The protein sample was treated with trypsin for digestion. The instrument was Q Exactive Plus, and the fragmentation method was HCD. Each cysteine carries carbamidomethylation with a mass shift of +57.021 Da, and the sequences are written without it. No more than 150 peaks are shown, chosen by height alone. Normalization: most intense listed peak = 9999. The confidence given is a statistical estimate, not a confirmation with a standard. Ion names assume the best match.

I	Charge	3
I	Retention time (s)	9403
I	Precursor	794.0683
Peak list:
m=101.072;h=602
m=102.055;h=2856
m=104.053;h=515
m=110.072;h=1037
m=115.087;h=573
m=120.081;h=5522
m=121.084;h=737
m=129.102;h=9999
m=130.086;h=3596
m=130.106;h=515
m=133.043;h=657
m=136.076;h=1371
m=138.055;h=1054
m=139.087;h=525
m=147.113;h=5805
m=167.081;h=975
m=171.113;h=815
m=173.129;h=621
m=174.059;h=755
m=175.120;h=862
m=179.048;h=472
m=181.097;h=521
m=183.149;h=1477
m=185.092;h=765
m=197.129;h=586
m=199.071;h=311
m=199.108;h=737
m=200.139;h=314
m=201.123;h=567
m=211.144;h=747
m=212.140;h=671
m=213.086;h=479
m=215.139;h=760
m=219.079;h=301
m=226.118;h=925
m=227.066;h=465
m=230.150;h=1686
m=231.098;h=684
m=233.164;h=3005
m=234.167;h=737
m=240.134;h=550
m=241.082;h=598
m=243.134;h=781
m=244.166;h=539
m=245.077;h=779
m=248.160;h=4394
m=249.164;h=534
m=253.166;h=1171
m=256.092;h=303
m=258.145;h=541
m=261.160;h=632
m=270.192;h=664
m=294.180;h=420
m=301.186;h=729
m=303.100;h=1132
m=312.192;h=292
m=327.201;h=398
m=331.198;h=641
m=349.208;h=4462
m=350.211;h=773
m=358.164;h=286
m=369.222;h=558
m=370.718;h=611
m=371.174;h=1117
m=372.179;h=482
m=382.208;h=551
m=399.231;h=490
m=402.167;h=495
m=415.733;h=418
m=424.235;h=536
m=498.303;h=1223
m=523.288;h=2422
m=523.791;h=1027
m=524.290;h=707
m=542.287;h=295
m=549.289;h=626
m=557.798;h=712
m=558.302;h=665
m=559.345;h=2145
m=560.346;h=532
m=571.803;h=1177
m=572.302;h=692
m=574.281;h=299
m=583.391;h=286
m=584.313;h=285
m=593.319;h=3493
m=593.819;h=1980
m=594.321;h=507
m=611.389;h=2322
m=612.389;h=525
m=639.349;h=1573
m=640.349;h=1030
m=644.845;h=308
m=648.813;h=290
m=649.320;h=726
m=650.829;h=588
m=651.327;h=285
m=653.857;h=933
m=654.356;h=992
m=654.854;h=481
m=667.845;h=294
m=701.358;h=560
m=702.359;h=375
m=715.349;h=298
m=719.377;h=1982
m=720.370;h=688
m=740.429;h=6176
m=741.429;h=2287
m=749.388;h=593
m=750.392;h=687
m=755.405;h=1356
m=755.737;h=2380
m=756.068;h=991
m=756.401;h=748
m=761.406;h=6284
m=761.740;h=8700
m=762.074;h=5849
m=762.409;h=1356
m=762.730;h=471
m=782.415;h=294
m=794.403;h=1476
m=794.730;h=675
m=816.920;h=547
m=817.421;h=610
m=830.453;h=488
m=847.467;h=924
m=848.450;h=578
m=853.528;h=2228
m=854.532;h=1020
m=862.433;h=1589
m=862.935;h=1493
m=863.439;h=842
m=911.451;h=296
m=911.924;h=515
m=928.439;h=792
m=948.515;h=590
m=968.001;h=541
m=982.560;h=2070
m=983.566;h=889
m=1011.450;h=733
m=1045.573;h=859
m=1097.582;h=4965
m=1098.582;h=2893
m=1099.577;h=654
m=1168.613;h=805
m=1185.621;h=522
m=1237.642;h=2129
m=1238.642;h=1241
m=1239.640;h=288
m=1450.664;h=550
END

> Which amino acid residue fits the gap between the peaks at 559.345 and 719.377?
Observed difference: 160.032. Matching residue: cysteine (C) with carbamidomethylation. Residue mass: 160.031.

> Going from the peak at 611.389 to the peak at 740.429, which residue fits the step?
The residue matching the gap of 129.040 is glutamate (E), residue mass 129.043.

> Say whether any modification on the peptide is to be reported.
Yes; phosphorylation on S11.

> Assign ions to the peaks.
147.113 y1, 248.160 y2, 349.208 y3, 559.345 y5, 719.377 y6, 847.467 y7, 424.235 y7 2+, 948.515 y8, 1045.573 y9, 523.288 y9 2+, 270.192 b2, 399.231 b3, 498.303 b4, 611.389 b5, 740.429 b6, 370.718 b6 2+, 982.560 b8, 1097.582 b9, 549.289 b9 2+, 1168.613 b10, 129.102 y1-H2O, 130.086 y1-NH3, 230.150 y2-H2O, 331.198 y3-H2O, 701.358 y6-H2O, 830.453 y7-NH3, 557.798 y10-H3PO4 2+, 1185.621 y11-H3PO4, 593.319 y11-H3PO4 2+, 650.829 y12-H3PO4 2+, 715.349 y13-H3PO4 2+, 253.166 b2-NH3, 382.208 b3-NH3, 1237.642 b11-H3PO4, 667.845 b12-H3PO4 2+, 782.415 b14-H3PO4 2+, 862.433 b15-H3PO4 2+, 583.391 a5, 761.406 prec-H3PO4 3+, 171.113 PT-CO internal, 181.097 PT-H2O internal, 183.149 PI-CO internal, 197.129 IT-H2O internal, 199.108 PT internal, 211.144 PI internal, 215.139 IT internal, 227.066 ED-H2O internal, 243.134 IE internal, 245.077 ED internal, 294.180 PIT-H2O internal, 312.192 PIT internal, 327.201 PTK internal, 371.174 CPI internal, 372.179 EIE internal, 102.055 immonium E, 133.043 immonium C(cam), 130.106 y1-H2O isotope, 249.164 y2 isotope, 350.211 y3 isotope, 523.791 y9 2+ isotope, 524.290 y9 2+ 2nd isotope, 558.302 y10-H3PO4 2+ isotope, 560.346 y5 isotope, 593.819 y11-H3PO4 2+ isotope, 594.321 y11-H3PO4 2+ 2nd isotope, 612.389 b5 isotope, 651.327 y12-H3PO4 2+ isotope, 702.359 y6-H2O isotope, 741.429 b6 isotope, 761.740 prec-H3PO4 3+ isotope, 762.074 prec-H3PO4 3+ 2nd isotope, 762.409 prec-H3PO4 3+ 3rd isotope, 862.935 b15-H3PO4 2+ isotope, 863.439 b15-H3PO4 2+ 2nd isotope, 983.566 b8 isotope, 1098.582 b9 isotope, 1099.577 b9 2nd isotope, 1238.642 b11-H3PO4 isotope, 1239.640 b11-H3PO4 2nd isotope

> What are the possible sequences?
  LREVIEIEDAS[Phospho]PTKCPITTK	0.99

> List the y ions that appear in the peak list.
y1, y2, y3, y5, y6, y7, y8 and y9.

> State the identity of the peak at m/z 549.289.
The ion b9 2+ accounts for m/z 549.289: the first 9 residues (LREVIEIED), charge 2+.